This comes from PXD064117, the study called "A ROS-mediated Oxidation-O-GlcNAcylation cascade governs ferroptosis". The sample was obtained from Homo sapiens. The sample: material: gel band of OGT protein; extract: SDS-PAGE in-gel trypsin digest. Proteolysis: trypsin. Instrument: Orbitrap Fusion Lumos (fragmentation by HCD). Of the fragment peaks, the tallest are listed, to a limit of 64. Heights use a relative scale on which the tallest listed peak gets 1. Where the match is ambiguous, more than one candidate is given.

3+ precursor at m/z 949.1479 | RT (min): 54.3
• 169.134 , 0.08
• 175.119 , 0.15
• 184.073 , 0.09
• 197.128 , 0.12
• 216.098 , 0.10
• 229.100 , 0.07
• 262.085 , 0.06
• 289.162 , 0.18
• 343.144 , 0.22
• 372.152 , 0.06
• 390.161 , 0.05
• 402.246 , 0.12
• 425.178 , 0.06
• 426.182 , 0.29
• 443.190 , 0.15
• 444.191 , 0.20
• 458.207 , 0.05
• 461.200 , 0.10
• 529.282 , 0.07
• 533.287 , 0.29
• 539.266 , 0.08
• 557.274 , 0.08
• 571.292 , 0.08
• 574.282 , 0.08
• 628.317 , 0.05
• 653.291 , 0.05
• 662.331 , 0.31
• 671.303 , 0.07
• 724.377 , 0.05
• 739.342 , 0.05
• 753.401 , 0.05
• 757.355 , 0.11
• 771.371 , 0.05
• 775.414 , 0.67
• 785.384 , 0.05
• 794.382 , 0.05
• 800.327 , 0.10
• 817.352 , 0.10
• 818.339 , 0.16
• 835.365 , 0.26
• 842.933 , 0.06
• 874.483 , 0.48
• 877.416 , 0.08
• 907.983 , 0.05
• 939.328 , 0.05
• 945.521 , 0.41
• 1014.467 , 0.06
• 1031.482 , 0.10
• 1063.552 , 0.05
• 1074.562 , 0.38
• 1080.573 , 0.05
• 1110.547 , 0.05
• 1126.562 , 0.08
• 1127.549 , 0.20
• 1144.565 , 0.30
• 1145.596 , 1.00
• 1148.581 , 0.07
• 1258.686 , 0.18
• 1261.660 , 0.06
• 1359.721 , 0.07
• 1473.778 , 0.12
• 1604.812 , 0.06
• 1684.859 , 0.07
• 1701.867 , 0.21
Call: SSNTALNM[+15.9949]PVIPMNTIAEAVIEMINR, probability 0.99
Monoisotopic mass: 2844.4184 Da
Precursor mass error: +1.2 ppm
Protein match: UDP-N-acetylglucosamine--peptide N-acetylglucosaminyltransferase 110 kDa subunit (OGT, O15294)
Position in protein: 767-792
Taxon: Homo sapiens
Cleavage: one end was not made by the enzyme
Order taken from the database: S1-T4, N7-M8, P9-V10
Assignments: 1145.596 -> y10, 775.414 -> y6, 874.483 -> y7, 945.521 -> y8, 1074.562 -> y9, 662.331 -> y5, 1144.565 -> b11, 533.287 -> y4, 835.365 -> b8, 343.144 -> internal PMN, 1701.867 -> y15, 444.191 -> internal PMNT, 1127.549 -> b11-NH3, 1258.686 -> y11, 289.162 -> y2, 818.339 -> b8-NH3, 443.190 -> b5-H2O, 175.119 -> y1, 402.246 -> y3, 1473.778 -> y13, 197.128 -> internal PV, 216.098 -> internal NT, 461.200 -> b5, 1031.482 -> b10, 817.352 -> b8-H2O, 1126.562 -> b11-H2O, 574.282 -> b6, 557.274 -> internal PMNTI, 169.134 -> internal PV-CO, 1684.859 -> y15-NH3, 229.100 -> internal PM, 671.303 -> b7-NH3, 1359.721 -> y12, 262.085 -> internal NM[+15.9949], 1014.467 -> b10-NH3, 842.933 -> y15-NH3²⁺, 372.152 -> b4-H2O, 1604.812 -> y14, 390.161 -> b4, 1080.573 -> b11-CH4SO, 458.207 -> internal NM[+15.9949]PV, 907.983 -> y16²⁺, 628.317 -> internal PMNTIA